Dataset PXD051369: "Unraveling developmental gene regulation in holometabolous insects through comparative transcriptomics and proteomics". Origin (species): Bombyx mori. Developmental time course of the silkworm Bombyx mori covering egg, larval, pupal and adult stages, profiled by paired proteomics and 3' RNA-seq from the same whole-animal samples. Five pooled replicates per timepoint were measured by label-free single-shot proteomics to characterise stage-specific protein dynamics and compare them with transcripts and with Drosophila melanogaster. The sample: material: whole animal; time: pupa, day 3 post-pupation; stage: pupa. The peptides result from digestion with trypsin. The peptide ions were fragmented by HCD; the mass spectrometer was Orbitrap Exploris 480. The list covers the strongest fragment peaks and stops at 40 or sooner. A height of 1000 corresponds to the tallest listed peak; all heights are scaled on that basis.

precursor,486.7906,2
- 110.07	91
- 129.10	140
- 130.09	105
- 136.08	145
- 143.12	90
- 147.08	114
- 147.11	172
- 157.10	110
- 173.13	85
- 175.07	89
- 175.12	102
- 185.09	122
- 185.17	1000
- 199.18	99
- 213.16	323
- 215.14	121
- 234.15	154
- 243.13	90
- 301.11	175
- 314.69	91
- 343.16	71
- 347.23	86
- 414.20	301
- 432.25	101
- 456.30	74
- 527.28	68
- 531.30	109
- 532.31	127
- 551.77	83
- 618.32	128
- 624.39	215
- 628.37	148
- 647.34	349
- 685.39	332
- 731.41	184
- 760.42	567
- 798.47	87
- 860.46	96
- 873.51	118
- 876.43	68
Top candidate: VLIDNAISK
Est. probability: 0.99
PTMs: none; Calculated monoisotopic mass: 971.5651 Da; Mass error: +1.5 ppm; Share of listed intensity explained: 55%; Bonds covered: 7 of 8; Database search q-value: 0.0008; Measured neutral mass: 971.567 Da
Marked peaks: 129.10 y1-H2O, 130.09 y1-NH3, 147.11 y1, 185.17 a2, 213.16 b2, 234.15 y2, 301.11 internal-DNA, 343.16 internal-IDN, 347.23 y3, 414.20 internal-IDNA, 532.31 y5, 647.34 y6, 760.42 y7, 873.51 y8